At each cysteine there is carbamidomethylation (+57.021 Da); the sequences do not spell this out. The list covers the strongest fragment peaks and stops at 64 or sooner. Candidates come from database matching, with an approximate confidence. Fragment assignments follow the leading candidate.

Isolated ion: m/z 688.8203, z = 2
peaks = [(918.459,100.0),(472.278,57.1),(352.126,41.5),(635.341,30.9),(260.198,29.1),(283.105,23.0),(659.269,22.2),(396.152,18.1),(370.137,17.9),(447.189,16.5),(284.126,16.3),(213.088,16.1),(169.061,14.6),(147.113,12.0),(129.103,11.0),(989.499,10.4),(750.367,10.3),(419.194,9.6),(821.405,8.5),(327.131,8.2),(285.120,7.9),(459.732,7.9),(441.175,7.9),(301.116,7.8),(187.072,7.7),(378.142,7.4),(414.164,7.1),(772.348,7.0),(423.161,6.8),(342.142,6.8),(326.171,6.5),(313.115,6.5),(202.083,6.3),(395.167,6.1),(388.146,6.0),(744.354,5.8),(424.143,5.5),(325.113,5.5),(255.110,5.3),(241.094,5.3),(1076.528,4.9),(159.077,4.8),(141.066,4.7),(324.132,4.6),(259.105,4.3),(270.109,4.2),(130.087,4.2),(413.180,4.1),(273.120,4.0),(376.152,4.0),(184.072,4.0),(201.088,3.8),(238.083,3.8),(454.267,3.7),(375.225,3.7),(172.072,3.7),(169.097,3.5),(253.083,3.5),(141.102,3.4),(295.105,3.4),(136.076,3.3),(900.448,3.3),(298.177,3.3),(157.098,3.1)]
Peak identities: {"147.113": "y1", "260.198": "y2", "375.225": "y3", "472.278": "y4", "635.341": "y5", "750.367": "y6", "821.405": "y7", "918.459": "y8", "459.732": "y8^2+", "989.499": "y9", "1076.528": "y10", "187.072": "b2", "301.116": "b3", "388.146": "b4", "129.103": "y1-18", "130.087": "y1-17", "454.267": "y4-18", "900.448": "y8-18", "169.061": "b2-18", "283.105": "b3-18", "370.137": "b4-18", "441.175": "b5-18", "159.077": "a2", "273.120": "a3", "141.102": "AP-28 internal", "169.097": "AP internal", "172.072": "GN internal", "184.072": "NS-18 internal", "202.083": "NS internal", "213.088": "PD internal", "241.094": "GNS-18 internal", "259.105": "GNS internal", "284.126": "PAD internal", "326.171": "PDI internal", "376.152": "DYP internal", "447.189": "PADY internal", "659.269": "PADYPD internal", "136.076": "imm(Y)"}
Candidates:
  EGNSAPADYPDIK (confidence 0.99)
Error: +0.3 ppm
From protein: Oxidoreductase (FUG_LOCUS511796, A0A4U9EPK0)
Organism: Gibberella zeae
Observed mass: 1375.626 Da

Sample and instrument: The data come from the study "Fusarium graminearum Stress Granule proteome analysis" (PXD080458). This sample is of Fusarium graminearum origin. Sample conditions: extract: stress granule-enriched fraction. Digestion enzyme: trypsin. Mass spectrometer used: Q Exactive.